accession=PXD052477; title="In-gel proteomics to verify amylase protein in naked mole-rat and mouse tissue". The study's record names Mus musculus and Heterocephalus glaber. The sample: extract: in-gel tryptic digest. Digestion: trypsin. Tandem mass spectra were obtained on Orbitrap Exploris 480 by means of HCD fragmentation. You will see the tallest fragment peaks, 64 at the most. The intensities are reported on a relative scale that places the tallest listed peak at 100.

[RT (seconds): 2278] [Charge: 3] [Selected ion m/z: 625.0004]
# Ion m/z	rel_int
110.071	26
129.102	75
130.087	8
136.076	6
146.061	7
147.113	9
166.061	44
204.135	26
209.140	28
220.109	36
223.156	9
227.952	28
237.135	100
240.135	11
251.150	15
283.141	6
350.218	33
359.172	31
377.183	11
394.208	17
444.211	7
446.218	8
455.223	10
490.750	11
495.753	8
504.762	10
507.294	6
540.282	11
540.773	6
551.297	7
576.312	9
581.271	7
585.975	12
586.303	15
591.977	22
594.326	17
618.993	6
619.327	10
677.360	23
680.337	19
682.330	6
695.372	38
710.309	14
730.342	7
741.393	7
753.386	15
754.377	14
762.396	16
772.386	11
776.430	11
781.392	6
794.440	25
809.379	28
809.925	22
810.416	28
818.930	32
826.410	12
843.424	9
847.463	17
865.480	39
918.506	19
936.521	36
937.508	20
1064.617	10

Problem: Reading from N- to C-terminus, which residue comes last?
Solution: Lysine [K].

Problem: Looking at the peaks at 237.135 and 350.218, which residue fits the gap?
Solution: The distance between the peaks is 113.083, which fits the residue mass of leucine or isoleucine (L/I), 113.084.

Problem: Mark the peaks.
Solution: 147.113 y1 +K; 204.135 y2 +G; 394.208 y3 +W[+3.9949]; 507.294 y4 +L; 594.326 y5 +S; 695.372 y6 +T; 794.440 y7 +V; 865.480 y8 +A; 936.521 y9 +A; 1064.617 y10 +K; 762.396 y14^2; 818.930 y15^2 +L; 591.977 y16^3 +H; 237.135 b2 +VH; 350.218 b3 +L; 551.297 b5 +SN; 680.337 b6 +E; 809.379 b7 +E; 504.762 b9^2 +KA; 540.282 b10^2 +A; 129.102 y1-18; 130.087 y1-17; 377.183 y3-17; 576.312 y5-18; 677.360 y6-18; 776.430 y7-18; 847.463 y8-18; 918.506 y9-18; 753.386 y14-18^2; 809.925 y15-18^2; 810.416 y15-17^2; 495.753 b9-18^2; 209.140 a2; 781.392 a7; 618.993 prec-18^3; 619.327 prec-17^3; 223.156 int(HL-28); 251.150 int(HL); 444.211 int(LSNE); 110.071 imm H

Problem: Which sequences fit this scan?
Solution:
- VHLSNEEKAAVTSLW[+3.9949]GK (prob. 90%)